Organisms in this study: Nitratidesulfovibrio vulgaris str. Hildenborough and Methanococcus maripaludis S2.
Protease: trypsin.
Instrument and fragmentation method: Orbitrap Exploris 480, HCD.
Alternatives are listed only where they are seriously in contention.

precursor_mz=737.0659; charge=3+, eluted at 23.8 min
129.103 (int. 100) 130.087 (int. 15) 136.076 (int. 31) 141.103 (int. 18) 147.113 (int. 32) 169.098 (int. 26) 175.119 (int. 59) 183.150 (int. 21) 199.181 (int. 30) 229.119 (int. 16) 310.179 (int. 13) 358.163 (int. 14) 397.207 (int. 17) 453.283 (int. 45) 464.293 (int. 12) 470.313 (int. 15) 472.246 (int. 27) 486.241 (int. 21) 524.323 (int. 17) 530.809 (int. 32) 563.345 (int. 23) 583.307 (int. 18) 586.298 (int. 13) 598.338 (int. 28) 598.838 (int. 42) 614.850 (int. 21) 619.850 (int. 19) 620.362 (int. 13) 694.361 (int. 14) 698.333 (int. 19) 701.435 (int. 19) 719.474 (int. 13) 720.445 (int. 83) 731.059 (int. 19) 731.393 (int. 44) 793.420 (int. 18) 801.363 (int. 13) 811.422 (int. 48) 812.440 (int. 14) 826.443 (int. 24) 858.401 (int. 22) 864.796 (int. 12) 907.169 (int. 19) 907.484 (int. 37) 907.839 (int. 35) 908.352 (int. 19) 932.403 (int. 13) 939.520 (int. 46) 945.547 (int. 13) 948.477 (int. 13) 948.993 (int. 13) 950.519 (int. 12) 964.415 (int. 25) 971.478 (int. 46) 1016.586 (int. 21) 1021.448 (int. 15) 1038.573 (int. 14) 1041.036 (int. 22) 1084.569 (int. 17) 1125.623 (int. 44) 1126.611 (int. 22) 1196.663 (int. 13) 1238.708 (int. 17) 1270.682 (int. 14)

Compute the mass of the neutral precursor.
By the relation M = (m/z − 1.00728) × 3, M is 2208.176 Da.

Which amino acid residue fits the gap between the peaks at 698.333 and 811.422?
With a residue mass of 113.084, leucine or isoleucine (L/I) matches the gap of 113.089.

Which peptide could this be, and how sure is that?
{"KGKEDGADGIISVKLDSVSYK": "99%"}

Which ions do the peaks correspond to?
mz,ion
147.113,y1
310.179,y2
397.207,y3
583.307,y5
698.333,y6
811.422,y7
939.520,y8
1038.573,y9
1125.623,y10
1238.708,y11
619.850,y11^2
826.443,y16^2
948.477,y18^2
1041.036,y20^2
694.361,y20^3
801.363,b8
858.401,b9
971.478,b10
486.241,b10^2
1084.569,b11
586.298,b12^2
1270.682,b13
950.519,b19^2
129.103,y1-H2O
130.087,y1-NH3
793.420,y7-H2O
169.098,b2-NH3
731.059,parent-H2O^3
731.393,parent-NH3^3
229.119,int(LD)
136.076,imm. Y